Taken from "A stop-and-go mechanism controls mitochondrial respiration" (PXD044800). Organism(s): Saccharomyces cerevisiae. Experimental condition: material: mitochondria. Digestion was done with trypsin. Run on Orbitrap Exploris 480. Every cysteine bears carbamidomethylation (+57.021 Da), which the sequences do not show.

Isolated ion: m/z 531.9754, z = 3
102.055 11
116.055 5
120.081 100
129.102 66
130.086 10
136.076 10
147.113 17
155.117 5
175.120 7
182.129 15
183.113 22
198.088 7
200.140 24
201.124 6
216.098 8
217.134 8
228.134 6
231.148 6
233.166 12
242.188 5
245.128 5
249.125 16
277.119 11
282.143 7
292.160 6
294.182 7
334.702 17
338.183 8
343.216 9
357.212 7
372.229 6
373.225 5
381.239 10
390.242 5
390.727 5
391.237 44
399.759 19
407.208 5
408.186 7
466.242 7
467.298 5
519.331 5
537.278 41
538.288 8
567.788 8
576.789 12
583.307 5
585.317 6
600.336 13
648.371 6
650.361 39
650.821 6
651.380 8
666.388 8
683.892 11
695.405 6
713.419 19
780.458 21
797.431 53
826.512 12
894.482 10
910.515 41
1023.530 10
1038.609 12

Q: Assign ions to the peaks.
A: 175.120 (y(1)), 338.183 (y(2)), 466.242 (y(3)), 537.278 (y(4)), 650.361 (y(5)), 797.431 (y(6)), 910.515 (y(7)), 1038.609 (y(8)), 648.371 (y(11)(2+)), 683.892 (y(12)(2+)), 228.134 (b(2)), 282.143 (b(3)-NH3), 666.388 (b(7)-H2O), 780.458 (b(8)-NH3), 390.242 (b(8)-H2O(2+)), 200.140 (a(2)), 183.113 (internal SL-H2O), 198.088 (internal AGS-H2O), 201.124 (internal SL), 216.098 (internal AGS), 242.188 (internal LK), 120.081 (immonium F), 136.076 (immonium Y)

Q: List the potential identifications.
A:
#1 QVAGSLKLFLAQYR	99%
Looks chimeric with: KDKIDLLFEENNFKPFK, charge 4, m/z 532.04; its peaks: 147.113 (y(1)), 294.182 (y(2)), 391.237 (y(3)), 519.331 (y(4)), 600.336 (b(5)), 713.419 (b(6)), 894.482 (y(7)), 1023.530 (y(8))